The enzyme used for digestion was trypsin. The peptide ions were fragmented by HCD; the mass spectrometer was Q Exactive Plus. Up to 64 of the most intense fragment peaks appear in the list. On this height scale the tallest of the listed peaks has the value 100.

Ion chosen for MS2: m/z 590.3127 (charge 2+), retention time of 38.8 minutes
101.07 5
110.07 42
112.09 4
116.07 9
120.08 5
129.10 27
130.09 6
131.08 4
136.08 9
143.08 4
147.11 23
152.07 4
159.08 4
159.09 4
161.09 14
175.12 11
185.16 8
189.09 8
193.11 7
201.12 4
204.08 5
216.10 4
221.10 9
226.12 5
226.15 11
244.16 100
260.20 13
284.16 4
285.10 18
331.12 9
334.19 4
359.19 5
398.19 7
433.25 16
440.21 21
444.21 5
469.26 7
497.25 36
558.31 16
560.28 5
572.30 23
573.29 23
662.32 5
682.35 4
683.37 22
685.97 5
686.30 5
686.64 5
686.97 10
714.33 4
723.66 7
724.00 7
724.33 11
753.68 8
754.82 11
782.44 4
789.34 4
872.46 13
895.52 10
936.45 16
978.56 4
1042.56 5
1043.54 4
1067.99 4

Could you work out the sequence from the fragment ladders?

Neutral precursor mass: 1178.611 Da, from m/z 590.3127 at charge 2+.

y ladder, read from the C-terminal end, beginning with water plus a proton (19.018):
y1 147.11: +128.09 = K
y2 244.16: +97.05 = P
y3 359.19: +115.03 = D
y? 683.37: +324.18 = residues left unassigned
y? 782.44: +99.07 = V
y? 895.52: +113.08 = L/I
y? 1042.56: +147.04 = M(+15.99)
From the last y ion to the whole peptide (MH+): 137.06 = H

b series (read from the N-terminus; start 1.007, a proton):
b2 285.10: +284.09 = a gap, perhaps H + M(+15.99)
b3 398.19: +113.09 = L/I
b4 497.25: +99.06 = V
b? 936.45: +439.20 = residues left unassigned
Subtracting water and the last b ion from MH+: 225.16 = a gap, perhaps K + P

These singly charged ions give only part of the sequence: HM(+15.99)LV[324.18]DPK. Each L may be isoleucine.

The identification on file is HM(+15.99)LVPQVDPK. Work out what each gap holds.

324.18 = PQV (calculated 324.180)
Total: 1178.612 Da calculated, 1178.611 Da from the precursor.

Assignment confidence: 99%
Marked peaks: imm. Q = 101.07; imm. H = 110.07; y1-H2O = 129.10; y1-NH3 = 130.09; y1 = 147.11; b2-CH4SO = 221.10; PQ internal = 226.12; y2-H2O = 226.15; y2 = 244.16; b2 = 285.10; b3-CH4SO = 334.19; y3 = 359.19; b3 = 398.19; b4-CH4SO = 433.25; PQVD internal = 440.21; a4 = 469.26; b4 = 497.25; prec-CH4SO^2 = 558.31; y6 = 683.37; y7 = 782.44; b8-CH4SO = 872.46; y8 = 895.52; b8 = 936.45; y9-CH4SO = 978.56; y9 = 1042.56